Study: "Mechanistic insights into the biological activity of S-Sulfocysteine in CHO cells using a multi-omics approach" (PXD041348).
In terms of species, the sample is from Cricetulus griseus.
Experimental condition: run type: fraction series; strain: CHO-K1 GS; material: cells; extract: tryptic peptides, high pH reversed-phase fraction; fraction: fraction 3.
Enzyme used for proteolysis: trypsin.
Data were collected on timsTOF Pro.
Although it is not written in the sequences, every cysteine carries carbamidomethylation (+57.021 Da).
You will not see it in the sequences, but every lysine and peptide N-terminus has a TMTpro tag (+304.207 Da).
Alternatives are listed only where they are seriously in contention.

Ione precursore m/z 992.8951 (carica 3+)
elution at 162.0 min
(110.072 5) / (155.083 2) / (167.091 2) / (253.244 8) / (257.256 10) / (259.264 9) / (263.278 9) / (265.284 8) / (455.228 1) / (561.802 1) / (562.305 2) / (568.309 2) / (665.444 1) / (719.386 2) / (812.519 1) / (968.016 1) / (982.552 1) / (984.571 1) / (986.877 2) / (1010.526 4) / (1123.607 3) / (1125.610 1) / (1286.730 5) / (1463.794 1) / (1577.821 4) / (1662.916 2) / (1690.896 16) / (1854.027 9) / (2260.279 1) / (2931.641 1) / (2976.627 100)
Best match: DGIEPGHIPGSVNIPFTEFLTK
How sure: strong, 90%
Modifications: only the fixed ones; Intensity explained: 74%; Bonds covered: 9 of 21; Order taken from the database: D1-E4, P5-H7, P9-V12, P15-F16, T17-E18, L20-K22
Peak annotations:
  2976.63 parent
  1690.90 b14
  1854.03 y14
  110.07 immonium H
  1286.73 y8
  1577.82 b13
  1010.53 b7
  1123.61 b8
  562.31 b8(2+)
  719.39 b4
  986.88 parent-18(3+)
  568.31 internal-PGSVNI
  1662.92 a14
  1463.79 b12
  968.02 b16(2+)
  665.44 y3
  812.52 y4